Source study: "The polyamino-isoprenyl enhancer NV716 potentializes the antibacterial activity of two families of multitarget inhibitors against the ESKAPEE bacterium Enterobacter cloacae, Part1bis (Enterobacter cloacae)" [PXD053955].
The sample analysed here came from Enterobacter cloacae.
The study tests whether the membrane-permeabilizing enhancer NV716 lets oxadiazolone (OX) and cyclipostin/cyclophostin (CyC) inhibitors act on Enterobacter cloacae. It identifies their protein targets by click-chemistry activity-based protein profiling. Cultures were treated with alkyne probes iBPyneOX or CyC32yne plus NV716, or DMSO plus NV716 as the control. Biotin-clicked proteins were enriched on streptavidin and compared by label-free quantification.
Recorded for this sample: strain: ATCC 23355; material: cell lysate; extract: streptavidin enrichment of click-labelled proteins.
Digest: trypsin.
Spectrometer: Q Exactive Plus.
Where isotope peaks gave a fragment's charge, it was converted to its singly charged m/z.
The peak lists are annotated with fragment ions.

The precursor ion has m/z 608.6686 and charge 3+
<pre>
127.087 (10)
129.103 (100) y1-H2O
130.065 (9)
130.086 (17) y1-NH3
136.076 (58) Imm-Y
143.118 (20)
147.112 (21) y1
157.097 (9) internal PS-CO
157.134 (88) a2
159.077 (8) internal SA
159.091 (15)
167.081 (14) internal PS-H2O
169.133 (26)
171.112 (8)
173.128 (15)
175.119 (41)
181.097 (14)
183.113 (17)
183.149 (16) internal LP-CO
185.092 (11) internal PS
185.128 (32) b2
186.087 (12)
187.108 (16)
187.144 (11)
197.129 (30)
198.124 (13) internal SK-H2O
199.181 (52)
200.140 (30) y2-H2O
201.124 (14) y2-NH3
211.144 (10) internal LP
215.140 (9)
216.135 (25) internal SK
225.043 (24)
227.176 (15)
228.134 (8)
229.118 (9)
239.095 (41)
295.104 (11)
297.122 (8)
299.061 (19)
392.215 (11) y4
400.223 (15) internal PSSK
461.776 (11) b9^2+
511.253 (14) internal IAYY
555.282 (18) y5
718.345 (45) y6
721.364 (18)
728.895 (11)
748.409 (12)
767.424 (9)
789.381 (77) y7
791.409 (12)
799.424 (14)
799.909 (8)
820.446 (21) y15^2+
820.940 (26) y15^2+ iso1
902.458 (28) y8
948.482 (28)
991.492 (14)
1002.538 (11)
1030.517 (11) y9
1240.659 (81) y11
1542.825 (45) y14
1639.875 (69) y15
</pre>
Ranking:
1. ALPSSKPLQIAYYSSAK (almost certain)
Modified residues: none
Theoretical neutral mass: 1822.9829 Da
Precursor error: +0.6 ppm
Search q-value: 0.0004
Protein: Glycosyltransferase (HWQ14_12990, A0A7H8UGD7)
Protein positions: 77-93
Organism: Enterobacter cloacae
Observed mass: 1822.984 Da